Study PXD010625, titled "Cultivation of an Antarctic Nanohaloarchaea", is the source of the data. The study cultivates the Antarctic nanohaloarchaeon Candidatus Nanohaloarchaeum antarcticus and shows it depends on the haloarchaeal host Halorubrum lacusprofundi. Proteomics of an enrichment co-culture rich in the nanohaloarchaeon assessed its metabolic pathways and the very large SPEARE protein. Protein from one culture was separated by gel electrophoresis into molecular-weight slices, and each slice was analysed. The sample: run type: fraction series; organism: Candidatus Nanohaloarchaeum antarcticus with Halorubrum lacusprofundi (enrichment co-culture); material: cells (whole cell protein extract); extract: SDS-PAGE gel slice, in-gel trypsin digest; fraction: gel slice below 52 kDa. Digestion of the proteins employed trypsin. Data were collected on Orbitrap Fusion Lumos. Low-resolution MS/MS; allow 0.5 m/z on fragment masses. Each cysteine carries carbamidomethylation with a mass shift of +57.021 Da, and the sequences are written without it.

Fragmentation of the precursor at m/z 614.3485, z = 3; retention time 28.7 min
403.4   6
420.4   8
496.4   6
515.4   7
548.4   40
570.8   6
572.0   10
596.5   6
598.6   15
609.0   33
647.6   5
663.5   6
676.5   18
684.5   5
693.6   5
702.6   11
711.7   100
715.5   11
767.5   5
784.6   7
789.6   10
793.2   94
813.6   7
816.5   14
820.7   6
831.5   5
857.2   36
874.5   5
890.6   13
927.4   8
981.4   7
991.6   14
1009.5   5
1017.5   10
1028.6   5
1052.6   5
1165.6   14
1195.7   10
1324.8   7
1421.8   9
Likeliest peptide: KKYPEGFTTLKPYLR
Reliability: high
Modifications: none; Error: -0.6 ppm; Bond coverage: 10 of 14; Neutral mass: 1840.024 Da
What each peak is:
m/z 420.4: b(3)
m/z 496.4: y(8)^2+
m/z 548.4: y(4)
m/z 572.0: y(14)^3+
m/z 598.6: y(10)^2+
m/z 647.6: b(11)^2+
m/z 676.5: y(5)
m/z 702.6: y(12)-H2O^2+
m/z 711.7: y(12)^2+
m/z 789.6: y(6)
m/z 793.2: y(13)^2+
m/z 857.2: y(14)^2+
m/z 890.6: y(7)
m/z 991.6: y(8)
m/z 1052.6: b(9)
m/z 1165.6: b(10)
m/z 1195.7: y(10)
m/z 1324.8: y(11)
m/z 1421.8: y(12)